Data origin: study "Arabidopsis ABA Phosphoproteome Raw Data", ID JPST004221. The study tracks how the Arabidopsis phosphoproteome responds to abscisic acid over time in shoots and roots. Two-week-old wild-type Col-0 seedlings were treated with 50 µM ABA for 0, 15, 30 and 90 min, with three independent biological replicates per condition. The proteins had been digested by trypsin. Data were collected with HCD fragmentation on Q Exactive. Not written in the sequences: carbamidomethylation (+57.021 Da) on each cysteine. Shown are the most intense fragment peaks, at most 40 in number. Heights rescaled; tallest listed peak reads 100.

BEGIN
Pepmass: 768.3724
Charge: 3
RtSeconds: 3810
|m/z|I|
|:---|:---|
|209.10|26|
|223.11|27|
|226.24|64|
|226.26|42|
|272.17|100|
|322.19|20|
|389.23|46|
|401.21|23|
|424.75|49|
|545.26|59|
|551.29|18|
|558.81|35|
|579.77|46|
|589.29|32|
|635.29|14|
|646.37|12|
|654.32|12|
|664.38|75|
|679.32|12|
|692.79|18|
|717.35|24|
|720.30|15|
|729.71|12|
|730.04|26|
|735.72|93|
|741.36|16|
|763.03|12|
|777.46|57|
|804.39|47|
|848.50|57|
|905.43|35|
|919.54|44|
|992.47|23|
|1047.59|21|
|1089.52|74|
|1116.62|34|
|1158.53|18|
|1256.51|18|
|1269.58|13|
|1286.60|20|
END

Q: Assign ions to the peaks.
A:
y2+: 272.17
prec-H3PO4+++: 735.72
b7+: 664.38
y10+: 1089.52
y10++: 545.26
b8+: 777.46
b9+: 848.50
b9++: 424.75
y7+: 804.39
b8++: 389.23
y11-H3PO4++: 579.77
b10+: 919.54
b12-H3PO4++: 558.81
y8+: 905.43
b12-H3PO4+: 1116.62
y5+: 589.29
b2+: 209.10
y6+: 717.35
y3+: 401.21
y9+: 992.47
b11+: 1047.59
y12-H3PO4+: 1286.60
b3+: 322.19
b6+: 551.29
y11+: 1256.51
y11-H3PO4+: 1158.53
y12++: 692.79
b15-H2O++: 741.36
b7-H2O+: 646.37
y13-H3PO4++: 679.32

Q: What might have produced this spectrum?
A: HAIAGTLLAAQS(+79.97)PSTSQSTEPR
Confidence in the match: 99%
Alternative assignments: none close

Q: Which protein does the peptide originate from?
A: BTB/POZ domain-containing protein At5g66560 (At5g66560, Q94A73), residues 533 to 554 (other genes whose proteins hold it: 4).

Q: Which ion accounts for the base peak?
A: It is y2+ at m/z 272.17: the last 2 residues (PR), charge 1+.